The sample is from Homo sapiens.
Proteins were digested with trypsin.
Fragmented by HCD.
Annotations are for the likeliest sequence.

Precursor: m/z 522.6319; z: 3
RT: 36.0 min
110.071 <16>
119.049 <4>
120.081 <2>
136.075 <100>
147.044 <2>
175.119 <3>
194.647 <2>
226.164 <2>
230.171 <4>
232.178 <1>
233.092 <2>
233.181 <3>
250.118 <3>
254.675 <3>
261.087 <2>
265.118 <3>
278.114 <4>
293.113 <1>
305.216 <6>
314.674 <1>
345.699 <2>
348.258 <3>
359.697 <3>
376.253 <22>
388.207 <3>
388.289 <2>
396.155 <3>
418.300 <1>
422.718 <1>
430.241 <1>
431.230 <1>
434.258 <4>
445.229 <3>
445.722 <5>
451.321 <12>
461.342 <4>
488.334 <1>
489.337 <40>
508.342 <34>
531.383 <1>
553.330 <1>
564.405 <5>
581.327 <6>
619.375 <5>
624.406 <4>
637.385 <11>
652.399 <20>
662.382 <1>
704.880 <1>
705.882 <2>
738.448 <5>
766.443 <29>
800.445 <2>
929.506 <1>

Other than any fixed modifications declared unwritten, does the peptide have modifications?
Yes, record a TMTpro tag on the N-terminus and a TMTpro tag on K8.

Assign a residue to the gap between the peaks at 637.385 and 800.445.
It works out to 163.060, which fits tyrosine (Y) (residue mass 163.063).

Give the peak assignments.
{"451.321": "y1", "226.164": "y1^2", "508.342": "y2", "254.675": "y2^2", "637.385": "y3", "800.445": "y4", "376.253": "b1", "489.337": "b2", "652.399": "b3", "766.443": "b4", "929.506": "b5", "619.375": "y3-18", "348.258": "a1", "461.342": "a2", "624.406": "a3", "738.448": "a4", "250.118": "int YN-28", "265.118": "int YE-28", "278.114": "int YN", "293.113": "int YE", "136.075": "imm Y", "305.216": "whole tag"}

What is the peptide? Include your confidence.
[+304.2071]-ALYNYEGK[+304.2071] (0.99)

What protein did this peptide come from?
E3 ubiquitin-protein ligase SH3RF1 (SH3RF1, Q7Z6J0), residues 141 to 148.

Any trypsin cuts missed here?
Zero missed sites.